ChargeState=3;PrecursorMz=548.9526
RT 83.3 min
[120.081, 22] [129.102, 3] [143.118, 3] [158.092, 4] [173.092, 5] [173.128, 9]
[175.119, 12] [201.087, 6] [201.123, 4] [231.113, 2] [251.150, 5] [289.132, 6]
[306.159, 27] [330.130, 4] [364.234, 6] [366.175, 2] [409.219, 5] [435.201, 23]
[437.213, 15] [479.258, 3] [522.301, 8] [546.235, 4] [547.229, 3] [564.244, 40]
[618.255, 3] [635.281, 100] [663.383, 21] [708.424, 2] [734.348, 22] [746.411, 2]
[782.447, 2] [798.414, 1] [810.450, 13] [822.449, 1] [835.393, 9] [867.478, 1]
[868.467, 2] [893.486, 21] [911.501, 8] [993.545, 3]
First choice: ADLHLLFTVAEEMR, 0.99
Modified residues: none
Formula: C73H117N19O22S
Mass error: +1.1 ppm
Cleavages seen: 9 of 13
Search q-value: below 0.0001
Measured neutral mass: 1643.836 Da
Order taken from the database: A1-H4
Matched peaks: Imm-F 120.08; y1-NH3 158.09; int. AE-CO 173.09; int. TV-CO 173.13; y1 175.12; int. AE 201.09; int. TV 201.12; int. LH 251.15; y2-NH3 289.13; y2 306.16; int. AEE 330.13; int. LHL 364.23; int. DLH 366.18; a4 409.22; y3 435.20; b4 437.21; int. DLHL 479.26; y4-H2O 546.24; y4 564.24; y5-NH3 618.26; y5 635.28; b6 663.38; y6 734.35; b7 810.45; y7 835.39; b8-H2O 893.49; b8 911.50

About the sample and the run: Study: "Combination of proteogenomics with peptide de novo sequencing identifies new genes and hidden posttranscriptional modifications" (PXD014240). The material is from Sordaria macrospora. The sample: strain: R19027 (wild type); genotype: wild type; genome: PRJNA391581; material: mycelium; time: 7 days; medium: BMM liquid medium; method: trypsin digestion, pH 8. Enzyme: trypsin.